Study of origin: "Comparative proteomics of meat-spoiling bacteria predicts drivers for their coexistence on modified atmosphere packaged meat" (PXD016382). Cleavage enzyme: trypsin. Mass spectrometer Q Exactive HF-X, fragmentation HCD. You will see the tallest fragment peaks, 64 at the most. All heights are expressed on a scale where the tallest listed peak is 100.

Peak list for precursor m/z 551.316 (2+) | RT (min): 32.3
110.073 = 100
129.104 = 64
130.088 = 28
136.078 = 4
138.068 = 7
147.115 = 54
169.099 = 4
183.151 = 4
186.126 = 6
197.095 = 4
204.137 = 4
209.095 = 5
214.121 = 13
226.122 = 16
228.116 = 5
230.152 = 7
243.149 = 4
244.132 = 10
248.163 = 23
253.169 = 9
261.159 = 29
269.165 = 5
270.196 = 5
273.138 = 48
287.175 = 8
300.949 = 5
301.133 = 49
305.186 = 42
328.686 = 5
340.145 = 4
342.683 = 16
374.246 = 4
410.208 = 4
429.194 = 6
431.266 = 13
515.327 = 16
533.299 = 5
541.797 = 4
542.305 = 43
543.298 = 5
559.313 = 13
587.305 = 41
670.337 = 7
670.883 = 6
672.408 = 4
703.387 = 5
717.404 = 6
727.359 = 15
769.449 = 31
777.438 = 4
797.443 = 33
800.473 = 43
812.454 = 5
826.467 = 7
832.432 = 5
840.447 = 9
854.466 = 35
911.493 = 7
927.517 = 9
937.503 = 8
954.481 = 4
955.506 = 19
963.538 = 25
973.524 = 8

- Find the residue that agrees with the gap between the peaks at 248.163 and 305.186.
  That is a gap of 57.023, so it matches glycine (G) (residue mass 57.021).

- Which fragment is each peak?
  y1 +K at 147.115, y2 +T at 248.163, y3 +G at 305.186, y5 +PI at 515.327, y7 +GM at 703.387, y8 +E at 832.432, b2 +LR at 270.196, b5 +EGM at 587.305, b6++ +P at 342.683, b7 +I at 797.443, b8 +G at 854.466, b9 +T at 955.506, y1-H2O at 129.104, y1-NH3 at 130.088, y2-H2O at 230.152, y3-H2O at 287.175, b2-NH3 at 253.169, b9-H2O at 937.503, a5 at 559.313, a7 at 769.449, a8 at 826.467, a9 at 927.517, parent-H2O++ at 542.305

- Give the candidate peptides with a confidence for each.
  {"LREGMPIGTK": 0.99}
Probable co-eluting peptide: HYGALQGLNK, charge 2, m/z 550.80; its peaks: y2 at 261.159, b2 at 301.133, y3 at 374.246, b4 at 429.194, y4 at 431.266, b6 at 670.337, y6 at 672.408, b7 at 727.359, y8 at 800.473, b8 at 840.447, y9 at 963.538